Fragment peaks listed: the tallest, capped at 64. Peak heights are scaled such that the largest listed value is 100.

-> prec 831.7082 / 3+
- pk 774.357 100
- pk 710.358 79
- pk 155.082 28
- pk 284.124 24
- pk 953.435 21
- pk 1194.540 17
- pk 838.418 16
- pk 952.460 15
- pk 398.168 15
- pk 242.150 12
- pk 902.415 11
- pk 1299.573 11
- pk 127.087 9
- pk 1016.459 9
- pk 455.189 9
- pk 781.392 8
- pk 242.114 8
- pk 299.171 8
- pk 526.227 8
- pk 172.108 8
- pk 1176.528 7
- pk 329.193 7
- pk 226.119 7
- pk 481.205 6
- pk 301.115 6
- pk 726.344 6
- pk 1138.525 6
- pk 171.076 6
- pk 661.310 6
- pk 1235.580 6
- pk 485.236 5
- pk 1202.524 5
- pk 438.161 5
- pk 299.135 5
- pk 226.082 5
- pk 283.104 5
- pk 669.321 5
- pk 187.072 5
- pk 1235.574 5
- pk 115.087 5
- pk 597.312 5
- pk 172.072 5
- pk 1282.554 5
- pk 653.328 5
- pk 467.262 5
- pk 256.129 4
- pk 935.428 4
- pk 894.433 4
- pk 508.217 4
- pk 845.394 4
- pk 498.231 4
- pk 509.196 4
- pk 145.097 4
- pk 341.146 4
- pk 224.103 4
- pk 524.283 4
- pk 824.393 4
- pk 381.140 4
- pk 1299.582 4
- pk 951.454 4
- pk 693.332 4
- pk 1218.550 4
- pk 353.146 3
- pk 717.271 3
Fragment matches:
ion	m/z
internal GP-CO	127.087
internal GP	155.082
internal GP[Oxidation]	171.076
internal NG	172.072
internal DA	187.072
b3-H2O	226.082
internal AGP	226.119
internal AGP[Oxidation]	242.114
internal P[Oxidation]K	242.150
b4-H2O	283.104
internal GEP	284.124
internal P[Oxidation]GQ	299.135
internal GP[Oxidation]K	299.171
b4	301.115
y3	329.193
internal DAGP	341.146
b5	398.168
internal PGENG	455.189
internal PAGP[Oxidation]K	467.262
a7	498.231
b7-H2O	508.217
internal PAGP[Oxidation]KG	524.283
b7	526.227
y6-CH4SO	597.312
y6	661.310
y7-CH4SO	710.358
y7	774.357
y8-CH4SO	781.392
b10	824.393
y9-CH4SO	838.418
y8	845.394
y9	902.415
b11-H2O	935.428
y10-CH4SO	952.460
b11	953.435
y10	1016.459
y12-CH4SO	1138.525
b14-H2O	1176.528
b14	1194.540
y12	1202.524
y26++	1218.550
y13-CH4SO	1235.580
y13-NH3	1282.554
y13	1299.573
Likeliest peptide: GDAGPAGP[Oxidation]KGEPGSPGENGAP[Oxidation]GQM[Oxidation]GPR
ID confidence: medium, 70%
Competing matches: none close
Measured neutral mass: 2492.103 Da

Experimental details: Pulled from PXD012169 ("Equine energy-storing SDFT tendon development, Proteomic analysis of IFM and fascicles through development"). The analysed material came from Equus caballus. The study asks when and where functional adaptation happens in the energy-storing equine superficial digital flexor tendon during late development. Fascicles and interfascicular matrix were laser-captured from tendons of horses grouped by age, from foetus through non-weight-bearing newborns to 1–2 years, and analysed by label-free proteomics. Sample conditions: material: superficial digital flexor tendon fascicles; time: foetus (6-9 months gestation). Protease for the digest: trypsin. Instrument of acquisition: Q Exactive.